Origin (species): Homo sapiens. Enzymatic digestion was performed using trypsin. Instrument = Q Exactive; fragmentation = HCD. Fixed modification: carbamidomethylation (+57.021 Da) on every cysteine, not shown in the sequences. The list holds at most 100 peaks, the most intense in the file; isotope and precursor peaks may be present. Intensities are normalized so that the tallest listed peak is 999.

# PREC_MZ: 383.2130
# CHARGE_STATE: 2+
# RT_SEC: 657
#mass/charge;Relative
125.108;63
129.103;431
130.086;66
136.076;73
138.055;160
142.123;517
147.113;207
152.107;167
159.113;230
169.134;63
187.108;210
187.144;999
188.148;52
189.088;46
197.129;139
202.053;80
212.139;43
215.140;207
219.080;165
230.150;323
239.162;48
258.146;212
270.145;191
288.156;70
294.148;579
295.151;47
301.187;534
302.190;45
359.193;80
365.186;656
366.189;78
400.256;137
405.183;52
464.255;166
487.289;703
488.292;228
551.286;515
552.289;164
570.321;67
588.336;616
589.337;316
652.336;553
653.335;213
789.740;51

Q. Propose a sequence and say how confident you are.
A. ITSVAM[Oxidation]K, probability 99%

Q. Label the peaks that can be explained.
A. y1-18 = 129.103, y1-17 = 130.086, y1 = 147.113, SV-28 internal = 159.113, SV internal = 187.108, a2 = 187.144, a2+i = 188.148, TS internal = 189.088, b2-18 = 197.129, b2 = 215.140, AM[Oxidation] internal = 219.080, y2-64 = 230.150, SVA internal = 258.146, TSV-18 internal = 270.145, TSV internal = 288.156, y2 = 294.148, y2+i = 295.151, y3-64 = 301.187, y3-64+i = 302.190, TSVA internal = 359.193, y3 = 365.186, y3+i = 366.189, y4-64 = 400.256, SVAM[Oxidation] internal = 405.183, y4 = 464.255, y5-64 = 487.289, y5-64+i = 488.292, y5 = 551.286, y5+i = 552.289, y6-64 = 588.336, y6-64+i = 589.337, y6 = 652.336, y6+i = 653.335

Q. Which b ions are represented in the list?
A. b2.

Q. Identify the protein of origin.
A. Extracellular serine/threonine protein kinase FAM20C (FAM20C, Q8IXL6), residues 258 to 264.

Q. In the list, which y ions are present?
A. y1, y2, y3, y4, y5 and y6.